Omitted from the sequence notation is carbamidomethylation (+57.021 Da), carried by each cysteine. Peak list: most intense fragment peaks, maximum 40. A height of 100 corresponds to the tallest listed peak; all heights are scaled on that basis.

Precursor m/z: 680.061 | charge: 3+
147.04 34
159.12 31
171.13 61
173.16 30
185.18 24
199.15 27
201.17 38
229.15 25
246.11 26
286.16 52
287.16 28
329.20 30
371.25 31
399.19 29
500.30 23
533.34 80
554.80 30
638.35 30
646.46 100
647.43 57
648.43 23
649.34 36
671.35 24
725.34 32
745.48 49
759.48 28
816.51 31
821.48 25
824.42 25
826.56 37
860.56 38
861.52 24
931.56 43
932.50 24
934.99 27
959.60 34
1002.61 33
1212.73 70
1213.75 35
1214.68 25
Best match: VADLVEKAPLADAVLGMVVK [very high, 99%]
Formula: C92H160N22O27S; Share of listed intensity explained: 58%; Bonds covered: 13 of 19; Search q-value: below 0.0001; Observed mass: 2037.161 Da; Order not fixed by the main ion series: V1-A2, V5-A8, P9-L10, G16-M17
Marked peaks: 147.04: y1, 171.13: b2, 173.16: y3^2, 229.15: y2-NH3, 246.11: y2, 286.16: b3, 399.19: b4, 533.34: y5, 554.80: b11^2, 638.35: b13-H2O^2, 646.46: y6, 745.48: y7, 816.51: y8, 826.56: b8, 931.56: y9, 932.50: y9+i, 934.99: y18^2, 1002.61: y10, 1212.73: y12, 1213.75: y12+i

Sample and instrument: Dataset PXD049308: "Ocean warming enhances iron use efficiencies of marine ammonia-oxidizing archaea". The sample analysed here came from Nitrosopumilus maritimus SCM1. The protease used was trypsin. Spectra were acquired on Orbitrap Fusion. Fragment m/z values are accurate only to about 0.5.